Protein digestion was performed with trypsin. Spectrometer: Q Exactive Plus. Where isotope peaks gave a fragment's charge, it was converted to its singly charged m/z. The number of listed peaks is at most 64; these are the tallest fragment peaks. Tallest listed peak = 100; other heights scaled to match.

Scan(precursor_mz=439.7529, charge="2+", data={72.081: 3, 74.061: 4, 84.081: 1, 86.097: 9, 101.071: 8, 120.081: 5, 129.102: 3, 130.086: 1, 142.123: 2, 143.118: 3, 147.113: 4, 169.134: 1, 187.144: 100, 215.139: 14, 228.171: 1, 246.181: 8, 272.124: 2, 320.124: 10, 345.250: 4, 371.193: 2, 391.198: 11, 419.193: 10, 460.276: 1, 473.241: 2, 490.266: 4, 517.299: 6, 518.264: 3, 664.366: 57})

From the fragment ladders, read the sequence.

Precursor (2+) at m/z 439.7529: neutral mass 877.491 Da.

We read the y series from the C-terminus, starting from water plus a proton (19.018):
y1 147.113: +128.095 = K
y2 246.181: +99.068 = V
y3 345.250: +99.069 = V
y4 460.276: +115.026 = D
y5 517.299: +57.023 = G
y6 664.366: +147.067 = F
Subtracting the last y ion from MH+: 214.13 = possibly L/I + T

These steps get as far as [214.13 Da]FGDVVK, leaving the gaps open.

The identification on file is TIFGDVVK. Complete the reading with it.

TI weighs 214.132, for the gap of 214.13.
Its calculated mass is 877.491 Da, and the precursor gives 877.491.

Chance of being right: 0.99
Fragment matches:
m/z 187.14: a(2)
m/z 664.37: y(6)
m/z 215.14: b(2)
m/z 419.19: internal-FGDV
m/z 320.12: internal-FGD
m/z 86.10: immonium L/I
m/z 246.18: y(2)
m/z 517.30: y(5)
m/z 120.08: immonium F
m/z 345.25: y(3)
m/z 74.06: a(1)
m/z 147.11: y(1)
m/z 129.10: y(1)-H2O
m/z 72.08: immonium V
m/z 371.19: internal-GDVV
m/z 272.12: internal-GDV
m/z 130.09: y(1)-NH3
m/z 460.28: y(4)
m/z 84.08: immonium K-NH3
m/z 228.17: y(2)-H2O